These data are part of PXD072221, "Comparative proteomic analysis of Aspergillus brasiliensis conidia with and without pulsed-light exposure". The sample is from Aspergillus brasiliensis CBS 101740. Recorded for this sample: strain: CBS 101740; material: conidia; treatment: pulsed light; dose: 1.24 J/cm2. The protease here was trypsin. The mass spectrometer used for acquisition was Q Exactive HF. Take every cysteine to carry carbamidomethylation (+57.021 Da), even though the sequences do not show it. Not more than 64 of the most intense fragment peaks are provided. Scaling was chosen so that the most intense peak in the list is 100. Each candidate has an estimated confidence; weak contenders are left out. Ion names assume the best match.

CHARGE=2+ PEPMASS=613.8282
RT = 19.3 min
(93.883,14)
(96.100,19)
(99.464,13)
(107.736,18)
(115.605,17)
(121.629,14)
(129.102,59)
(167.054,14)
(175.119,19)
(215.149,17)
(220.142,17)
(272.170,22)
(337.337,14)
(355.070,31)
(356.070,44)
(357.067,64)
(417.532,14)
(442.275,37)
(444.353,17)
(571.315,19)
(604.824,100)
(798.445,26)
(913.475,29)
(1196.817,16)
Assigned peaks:
m/z 175.119: y1
m/z 272.170: y2
m/z 442.275: y4
m/z 571.315: y5
m/z 604.824: precursor-H2O++
m/z 798.445: y7
m/z 913.475: y8
Interpretation: QGKDNLEGLPR
Assignment confidence: 99%
Molecular formula: C51H87N17O18; Calculated monoisotopic mass: 1225.6415 Da; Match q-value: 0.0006